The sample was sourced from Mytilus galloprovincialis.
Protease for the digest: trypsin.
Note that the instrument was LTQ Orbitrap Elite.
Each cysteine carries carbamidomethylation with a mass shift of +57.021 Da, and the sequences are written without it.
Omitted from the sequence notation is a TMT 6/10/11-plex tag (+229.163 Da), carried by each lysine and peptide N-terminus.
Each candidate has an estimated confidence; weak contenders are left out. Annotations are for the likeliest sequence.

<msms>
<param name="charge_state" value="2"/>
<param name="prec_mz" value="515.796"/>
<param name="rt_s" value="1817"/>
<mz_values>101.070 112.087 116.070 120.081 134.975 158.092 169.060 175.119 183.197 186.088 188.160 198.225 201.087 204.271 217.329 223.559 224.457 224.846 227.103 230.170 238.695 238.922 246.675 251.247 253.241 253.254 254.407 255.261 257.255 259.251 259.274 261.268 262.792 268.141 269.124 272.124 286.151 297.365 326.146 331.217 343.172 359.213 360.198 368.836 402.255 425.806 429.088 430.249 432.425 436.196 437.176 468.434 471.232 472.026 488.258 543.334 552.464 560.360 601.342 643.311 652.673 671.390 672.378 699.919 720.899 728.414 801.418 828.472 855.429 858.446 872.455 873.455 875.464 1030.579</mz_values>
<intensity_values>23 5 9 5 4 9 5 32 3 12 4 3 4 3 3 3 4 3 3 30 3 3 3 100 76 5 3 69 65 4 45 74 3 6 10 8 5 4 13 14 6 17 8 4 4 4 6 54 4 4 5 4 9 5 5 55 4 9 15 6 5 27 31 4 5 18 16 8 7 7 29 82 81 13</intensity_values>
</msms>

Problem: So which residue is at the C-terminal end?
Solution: R (arginine).

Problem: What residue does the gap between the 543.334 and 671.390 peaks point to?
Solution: Observed 128.056, residue mass 128.059, matched to glutamine (Q).

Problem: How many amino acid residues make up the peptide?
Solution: 7 residues.

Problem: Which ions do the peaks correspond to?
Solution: 175.119: y1 +R, 360.198: y3 +GQ, 488.258: y4 +Q, 601.342: y5 +I, 672.378: y6 +A, 359.213: b1 +E, 430.249: b2 +A, 543.334: b3 +I, 671.390: b4 +Q, 728.414: b5 +G, 158.092: y1-NH3, 286.151: y2-NH3, 343.172: y3-NH3, 471.232: y4-NH3, 331.217: a1, 402.255: a2, 1030.579: prec, 101.070: imm Q, 112.087: imm R-NH3, 230.170: tag ion

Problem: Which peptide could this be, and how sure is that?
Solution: EAIQGQR 99%

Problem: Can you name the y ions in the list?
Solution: y1, y3, y4, y5 and y6.